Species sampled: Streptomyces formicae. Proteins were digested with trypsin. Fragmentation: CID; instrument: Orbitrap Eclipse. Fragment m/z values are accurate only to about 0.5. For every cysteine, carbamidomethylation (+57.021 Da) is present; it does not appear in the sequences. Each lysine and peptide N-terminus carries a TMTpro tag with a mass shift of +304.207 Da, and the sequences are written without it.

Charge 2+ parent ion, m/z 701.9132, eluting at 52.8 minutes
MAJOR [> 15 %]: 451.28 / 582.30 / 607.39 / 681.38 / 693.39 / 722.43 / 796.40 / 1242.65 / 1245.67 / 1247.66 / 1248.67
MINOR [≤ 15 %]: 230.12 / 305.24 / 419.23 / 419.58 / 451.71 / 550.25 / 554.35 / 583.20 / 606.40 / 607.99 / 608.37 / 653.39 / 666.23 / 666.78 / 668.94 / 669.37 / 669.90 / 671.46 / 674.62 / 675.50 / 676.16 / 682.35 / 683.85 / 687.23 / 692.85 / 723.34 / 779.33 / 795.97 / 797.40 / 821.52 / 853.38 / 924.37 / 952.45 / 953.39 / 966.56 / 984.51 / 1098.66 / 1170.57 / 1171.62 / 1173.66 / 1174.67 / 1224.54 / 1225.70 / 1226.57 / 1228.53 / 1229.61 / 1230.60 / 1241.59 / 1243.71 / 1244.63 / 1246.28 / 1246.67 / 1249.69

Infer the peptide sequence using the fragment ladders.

The precursor at m/z 701.9132 with charge 2+ has a neutral mass of 1401.812 Da.

The y series goes from the C-terminus, and its starting value is water plus a proton (19.018):
y1 451.28: +432.26 = K(+304.21)
y2 550.25: +98.97 = V
y3 607.39: +57.14 = G
y4 722.43: +115.04 = D
y5 821.52: +99.09 = V
y6 984.51: +162.99 = Y
How far from the last y ion to MH+? 418.31 = N with the terminal +304.21

The b-ion series, read from the N-terminus, with a start of 1.007 (one proton):
b1 419.23: +418.22 = N with the terminal +304.21
b2 582.30: +163.07 = Y
b3 681.38: +99.08 = V
b4 796.40: +115.02 = D
b5 853.38: +56.98 = G
b6 952.45: +99.07 = V
Going from the last b ion to the whole peptide (MH+ minus water): 432.36 = K(+304.21)

The spectrum matches NYVDGVK, whose calculated mass is 1401.811 Da.

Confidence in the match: secure
Annotation:
419.23,b1
451.28,y1
550.25,y2
554.35,a2
582.30,b2
583.20,b2 isotope
607.39,y3
653.39,a3
681.38,b3
682.35,b3 isotope
692.85,precursor-18^2+
722.43,y4
723.34,y4 isotope
796.40,b4
797.40,b4 isotope
821.52,y5
853.38,b5
952.45,b6
953.39,b6 isotope
984.51,y6